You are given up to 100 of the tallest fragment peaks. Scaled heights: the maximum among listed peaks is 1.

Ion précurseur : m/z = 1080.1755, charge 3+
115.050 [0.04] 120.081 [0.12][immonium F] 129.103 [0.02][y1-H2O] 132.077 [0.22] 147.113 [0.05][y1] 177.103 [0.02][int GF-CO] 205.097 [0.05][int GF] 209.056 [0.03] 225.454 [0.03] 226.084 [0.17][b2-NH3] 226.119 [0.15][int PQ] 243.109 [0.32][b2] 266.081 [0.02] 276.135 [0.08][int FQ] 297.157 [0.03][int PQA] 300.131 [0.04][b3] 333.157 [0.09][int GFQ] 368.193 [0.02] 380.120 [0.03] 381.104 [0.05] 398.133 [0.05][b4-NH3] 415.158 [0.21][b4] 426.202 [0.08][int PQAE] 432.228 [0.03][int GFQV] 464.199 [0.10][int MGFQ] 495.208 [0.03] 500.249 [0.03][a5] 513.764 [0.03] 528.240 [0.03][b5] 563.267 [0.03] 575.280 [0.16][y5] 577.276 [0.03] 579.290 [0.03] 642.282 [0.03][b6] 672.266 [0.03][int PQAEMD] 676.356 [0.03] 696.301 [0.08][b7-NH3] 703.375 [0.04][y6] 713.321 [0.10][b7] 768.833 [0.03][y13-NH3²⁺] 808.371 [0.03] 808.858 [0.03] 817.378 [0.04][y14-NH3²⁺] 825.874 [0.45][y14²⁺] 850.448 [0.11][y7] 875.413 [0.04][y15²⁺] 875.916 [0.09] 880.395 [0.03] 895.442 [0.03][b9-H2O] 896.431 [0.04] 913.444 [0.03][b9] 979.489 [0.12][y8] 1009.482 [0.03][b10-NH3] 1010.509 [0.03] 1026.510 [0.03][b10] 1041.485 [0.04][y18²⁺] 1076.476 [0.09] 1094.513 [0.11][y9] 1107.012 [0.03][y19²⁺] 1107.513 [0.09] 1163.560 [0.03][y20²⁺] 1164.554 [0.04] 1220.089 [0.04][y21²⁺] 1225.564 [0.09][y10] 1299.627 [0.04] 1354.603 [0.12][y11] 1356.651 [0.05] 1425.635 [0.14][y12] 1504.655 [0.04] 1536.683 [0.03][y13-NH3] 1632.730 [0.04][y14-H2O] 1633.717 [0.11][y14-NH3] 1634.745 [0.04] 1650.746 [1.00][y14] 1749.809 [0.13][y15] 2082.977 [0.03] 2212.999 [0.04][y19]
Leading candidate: NQGDINASLLMGFQVPQAEMDEFKNQADK (confidence 0.99)
Elemental formula: C138H216N38O48S2 | Calculated mass: 3237.5071 Da | Mass error: -0.7 ppm | Explained intensity: 79% | Cleavages seen: 21 of 28

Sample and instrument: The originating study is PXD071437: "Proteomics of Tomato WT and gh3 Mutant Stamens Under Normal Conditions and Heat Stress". Origin (species): Solanum lycopersicum. Sample details: strain: Micro-Tom; material: stamens from 10 mm floral buds. Cleaved with trypsin. The measurements were made on Q Exactive.